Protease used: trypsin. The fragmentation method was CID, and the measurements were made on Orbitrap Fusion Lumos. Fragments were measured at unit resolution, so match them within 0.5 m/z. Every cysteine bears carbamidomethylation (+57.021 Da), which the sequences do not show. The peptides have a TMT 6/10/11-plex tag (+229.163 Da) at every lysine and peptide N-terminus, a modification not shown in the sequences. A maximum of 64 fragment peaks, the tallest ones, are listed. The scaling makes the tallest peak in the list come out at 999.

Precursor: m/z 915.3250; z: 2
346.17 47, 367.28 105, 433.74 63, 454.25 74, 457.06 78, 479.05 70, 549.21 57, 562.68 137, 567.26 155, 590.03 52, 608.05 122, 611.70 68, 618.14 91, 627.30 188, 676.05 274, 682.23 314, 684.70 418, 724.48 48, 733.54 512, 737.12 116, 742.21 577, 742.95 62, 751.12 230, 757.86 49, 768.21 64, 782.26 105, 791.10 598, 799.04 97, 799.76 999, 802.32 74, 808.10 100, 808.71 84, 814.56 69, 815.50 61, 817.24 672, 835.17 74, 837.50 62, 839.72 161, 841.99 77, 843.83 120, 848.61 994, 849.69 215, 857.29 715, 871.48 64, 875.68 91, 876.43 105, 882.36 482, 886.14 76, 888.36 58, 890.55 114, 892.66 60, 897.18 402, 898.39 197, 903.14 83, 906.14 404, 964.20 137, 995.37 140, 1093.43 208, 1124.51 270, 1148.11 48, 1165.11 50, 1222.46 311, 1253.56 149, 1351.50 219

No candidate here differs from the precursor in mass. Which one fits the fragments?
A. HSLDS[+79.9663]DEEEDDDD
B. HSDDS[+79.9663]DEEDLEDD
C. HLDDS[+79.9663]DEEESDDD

A, sequence HSLDS[+79.9663]DEEEDDDD.

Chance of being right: 99%
Annotation: 346.17 [y3-H2O], 367.28 [b1], 433.74 [b6-H3PO4^2+], 454.25 [b2], 479.05 [y4], 549.21 [b3-H2O], 562.68 [b8-H3PO4^2+], 567.26 [b3], 608.05 [y5], 611.70 [b8^2+], 627.30 [b9-H3PO4^2+], 682.23 [b4], 684.70 [b10-H3PO4^2+], 737.12 [y6], 742.21 [b11-H3PO4^2+], 799.76 [b12-H3PO4^2+], 906.14 [precursor-H2O^2+], 995.37 [b7-H3PO4], 1093.43 [b7], 1124.51 [b8-H3PO4], 1148.11 [y9], 1222.46 [b8], 1253.56 [b9-H3PO4], 1351.50 [b9]